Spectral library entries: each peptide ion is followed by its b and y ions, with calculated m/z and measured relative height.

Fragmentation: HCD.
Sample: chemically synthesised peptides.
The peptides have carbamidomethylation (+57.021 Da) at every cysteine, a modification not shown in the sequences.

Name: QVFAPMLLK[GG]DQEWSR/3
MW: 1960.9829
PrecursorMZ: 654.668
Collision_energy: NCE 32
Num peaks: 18
175.119 27 y1
228.134 23 b2
262.151 21 y2
375.203 8 b3
448.230 34 y3
531.752 18 y7 2+
577.273 33 y4
588.294 17 y8 2+
644.836 9 y9 2+
705.331 57 y5
710.356 6 y10 2+
758.882 97 y11 2+
794.401 18 y12 2+
820.358 100 y6
1062.496 71 y7
1175.580 45 y8
1288.664 34 y9
1516.758 7 y11

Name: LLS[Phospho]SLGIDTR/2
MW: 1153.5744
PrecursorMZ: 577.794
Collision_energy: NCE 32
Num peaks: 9
175.119 29 y1
227.175 23 b2
276.167 86 y2
391.194 24 y3
504.278 13 y4
561.299 100 y5
674.383 42 y6
761.415 29 y7
928.414 33 y8

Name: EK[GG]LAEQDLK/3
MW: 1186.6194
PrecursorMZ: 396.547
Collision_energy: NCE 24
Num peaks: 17
147.113 27 y1
243.140 10 b3 2+
252.145 3 y4 2+
260.197 65 y2
343.179 7 b5 2+
352.185 7 y6 2+
372.188 30 b2
375.224 33 y3
408.727 4 y7 2+
485.272 40 b3
503.282 63 y4
529.796 7 y8 2+
556.309 9 b4
632.325 100 y5
685.352 14 b5
703.362 66 y6
816.446 19 y7

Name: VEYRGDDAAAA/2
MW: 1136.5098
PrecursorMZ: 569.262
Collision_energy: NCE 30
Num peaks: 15
161.092 49 y2
229.118 6 b2
232.129 3 y3
418.183 6 b7 2+
453.701 21 b8 2+
489.220 9 b9 2+
524.738 2 b10 2+
548.283 2 b4
720.331 3 b6
835.358 15 b7
906.395 50 b8
909.406 5 y9
977.432 100 b9
1038.449 2 y10
1048.469 6 b10

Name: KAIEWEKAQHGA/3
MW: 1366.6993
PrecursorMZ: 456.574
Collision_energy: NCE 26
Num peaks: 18
147.076 21 y2
284.135 19 y3
306.167 12 y6 2+
313.223 6 b3
442.266 11 b4
463.728 21 y8 2+
478.764 4 b8 2+
483.231 26 y5
528.249 28 y9 2+
542.793 9 b9 2+
584.791 52 y10 2+
611.326 59 y6
620.309 100 y11 2+
628.345 9 b5
740.369 22 y7
757.388 12 b6
926.448 13 y8
1055.490 9 y9

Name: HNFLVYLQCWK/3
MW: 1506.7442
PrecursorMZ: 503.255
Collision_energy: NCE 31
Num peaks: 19
147.113 22 y1
252.109 33 b2
256.634 3 b4 2+
306.169 1 b5 2+
311.144 1 y4 2+
333.192 21 y2
367.686 7 y5 2+
387.700 2 b6 2+
399.178 64 b3
449.218 5 y6 2+
493.223 43 y3
512.262 100 b4
611.330 95 b5
621.281 58 y4
734.365 62 y5
774.393 32 b6
887.477 2 b7
897.429 49 y6
996.497 4 y7

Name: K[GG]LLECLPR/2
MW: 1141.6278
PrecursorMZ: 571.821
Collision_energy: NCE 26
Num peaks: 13
175.119 5 y1
272.172 22 y2
356.229 26 b2
385.256 6 y3
469.313 22 b3
545.286 19 y4
598.356 7 b4
674.329 39 y5
758.387 4 b5
787.413 100 y6
871.471 14 b6
900.497 17 y7
968.523 2 b7